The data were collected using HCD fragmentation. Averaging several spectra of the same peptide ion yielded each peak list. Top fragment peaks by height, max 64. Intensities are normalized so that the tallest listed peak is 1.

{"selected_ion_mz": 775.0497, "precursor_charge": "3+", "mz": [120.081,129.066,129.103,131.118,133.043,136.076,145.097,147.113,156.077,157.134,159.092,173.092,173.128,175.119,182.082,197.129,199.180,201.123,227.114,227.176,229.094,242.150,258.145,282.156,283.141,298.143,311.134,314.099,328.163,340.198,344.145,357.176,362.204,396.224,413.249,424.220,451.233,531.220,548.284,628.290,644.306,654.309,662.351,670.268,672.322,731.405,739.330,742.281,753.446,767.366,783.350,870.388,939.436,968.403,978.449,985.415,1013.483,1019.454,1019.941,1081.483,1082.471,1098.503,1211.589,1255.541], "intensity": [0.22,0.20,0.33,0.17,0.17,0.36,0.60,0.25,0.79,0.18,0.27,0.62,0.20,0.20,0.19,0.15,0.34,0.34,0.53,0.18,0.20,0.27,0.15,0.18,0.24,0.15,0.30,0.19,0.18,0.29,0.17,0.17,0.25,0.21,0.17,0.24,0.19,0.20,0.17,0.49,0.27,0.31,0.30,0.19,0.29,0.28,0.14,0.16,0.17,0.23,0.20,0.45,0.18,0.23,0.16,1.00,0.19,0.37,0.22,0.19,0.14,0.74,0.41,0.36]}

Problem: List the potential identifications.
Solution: GALDDTVIGNGVIIDNQC(cam)QIAH [secure, 99%]

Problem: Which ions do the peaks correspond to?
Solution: 129.066 -> b2, 133.043 -> Imm-C(cam), 156.077 -> y1, 173.128 -> internal-TV-CO, 199.180 -> internal-II-CO, 201.123 -> internal-TV, 227.114 -> y2, 227.176 -> internal-II, 229.094 -> internal-GNG, 242.150 -> b3, 328.163 -> internal-GNGV, 340.198 -> y3, 344.145 -> internal-LDD, 357.176 -> b4, 451.233 -> y4-NH3, 628.290 -> y5, 654.309 -> b7-H2O, 672.322 -> b7, 870.388 -> y7, 939.436 -> b10-NH3, 985.415 -> y8, 1013.483 -> b11, 1081.483 -> y9-NH3, 1082.471 -> y9-NH3+i, 1098.503 -> y9, 1211.589 -> y10

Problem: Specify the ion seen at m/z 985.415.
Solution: The peak at m/z 985.415 is the ion y8, which here means the last 8 residues (DNQCQIAH), charge 1+.

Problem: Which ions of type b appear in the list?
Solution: b2, b3, b4, b7 and b11.